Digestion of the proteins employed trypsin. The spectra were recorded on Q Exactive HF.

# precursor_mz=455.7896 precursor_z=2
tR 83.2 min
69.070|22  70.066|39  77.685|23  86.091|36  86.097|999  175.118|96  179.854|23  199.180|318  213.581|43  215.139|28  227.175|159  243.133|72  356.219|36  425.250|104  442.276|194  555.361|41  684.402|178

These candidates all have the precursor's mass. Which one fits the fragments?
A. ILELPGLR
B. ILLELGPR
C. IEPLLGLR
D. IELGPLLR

Pick A, ILELPGLR. Count of matched b and y ions: 6 for A, 4 for B, 2 for C and 4 for D.

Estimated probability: 99%
Labelled peaks: Imm-L/I at 86.097, a2 at 199.180, y4 at 442.276, y6 at 684.402, b2 at 227.175, y4-NH3 at 425.250, y1 at 175.118, internal LE at 243.133, y5 at 555.361, Imm-P at 70.066, b3 at 356.219, internal LE-CO at 215.139